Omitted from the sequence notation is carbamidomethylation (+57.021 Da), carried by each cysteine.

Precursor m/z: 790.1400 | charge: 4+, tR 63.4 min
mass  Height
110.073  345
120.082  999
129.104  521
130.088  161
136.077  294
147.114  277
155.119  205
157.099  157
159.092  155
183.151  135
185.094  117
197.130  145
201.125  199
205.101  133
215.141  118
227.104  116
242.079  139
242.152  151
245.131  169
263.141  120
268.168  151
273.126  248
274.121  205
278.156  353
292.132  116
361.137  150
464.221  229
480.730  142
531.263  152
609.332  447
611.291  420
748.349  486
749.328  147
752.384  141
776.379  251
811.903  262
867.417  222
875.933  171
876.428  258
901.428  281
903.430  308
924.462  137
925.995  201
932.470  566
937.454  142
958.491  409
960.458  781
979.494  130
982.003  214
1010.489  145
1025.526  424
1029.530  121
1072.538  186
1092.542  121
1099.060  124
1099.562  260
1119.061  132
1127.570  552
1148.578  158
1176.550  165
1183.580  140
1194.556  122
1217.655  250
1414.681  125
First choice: [+42.0106]-GVMTTGSDIGFSVIQAHDVQNPLHFGEMK
Posterior probability: 0.99
PTMs: acetylation on the N-terminus | Chemical formula: C138H213N37O44S2 | Matched intensity: 57% | Species: Homo sapiens | Observed mass: 3156.531 Da
Peak labels:
imm. F: 120.082
y16^2: 932.470
y20^2: 1127.570
y1-18: 129.104
y6: 748.349
y18^2: 1025.526
y5: 611.291
y8: 958.491
y2: 278.156
imm. H: 110.073
y1: 147.114
y14^2: 811.903
y19^2 13C: 1099.562
y15^2 13C: 876.428
y13^2: 776.379
y4: 464.221
y15-17^2: 867.417
y17^2: 982.003
int GFS-18: 274.121
y9: 1072.538
y15^2: 875.933
y1-17: 130.088
int IQ: 242.152
int TGSD: 361.137
y10-17: 1183.580
int GF: 205.101
y20-17^2: 1119.061
y12: 1414.681
y19^2: 1099.060
int GFS: 292.132

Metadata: Organism: Homo sapiens. Cleavage enzyme: trypsin. These are HCD spectra.